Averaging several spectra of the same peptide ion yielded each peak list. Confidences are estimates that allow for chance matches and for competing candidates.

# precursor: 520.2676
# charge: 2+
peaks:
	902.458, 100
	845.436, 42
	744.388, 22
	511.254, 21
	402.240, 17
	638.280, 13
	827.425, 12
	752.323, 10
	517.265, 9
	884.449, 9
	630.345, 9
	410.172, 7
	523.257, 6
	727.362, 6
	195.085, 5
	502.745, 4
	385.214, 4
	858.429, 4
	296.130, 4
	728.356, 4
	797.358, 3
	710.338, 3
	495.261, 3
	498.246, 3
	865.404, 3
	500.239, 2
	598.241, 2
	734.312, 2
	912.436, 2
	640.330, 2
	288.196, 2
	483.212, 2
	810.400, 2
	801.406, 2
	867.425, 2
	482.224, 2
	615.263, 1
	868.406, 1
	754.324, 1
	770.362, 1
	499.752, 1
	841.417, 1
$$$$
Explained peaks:
m/z 288.20: y2
m/z 402.24: y3
m/z 517.27: y4
m/z 630.35: y5
m/z 744.39: y6
m/z 845.44: y7
m/z 902.46: y8
m/z 195.09: b2
m/z 296.13: b3
m/z 410.17: b4
m/z 523.26: b5
m/z 638.28: b6
m/z 752.32: b7
m/z 865.40: b8
m/z 385.21: y3-NH3
m/z 500.24: y4-NH3
m/z 727.36: y6-NH3
m/z 827.43: y7-H2O
m/z 884.45: y8-H2O
m/z 734.31: b7-H2O
m/z 495.26: a5
m/z 511.25: precursor-H2O++
m/z 728.36: y6-NH3 13C
Candidate: HGTNLDNIR
Reliability: near certain
PTMs: none; Elemental formula: C42H70N16O15; Calculated monoisotopic mass: 1038.5207 Da; Explained intensity: 89%; Bonds covered: 8 of 8; Order not fixed by the main ion series: none

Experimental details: This one is from Zea mays. The spectra were recorded with CID fragmentation.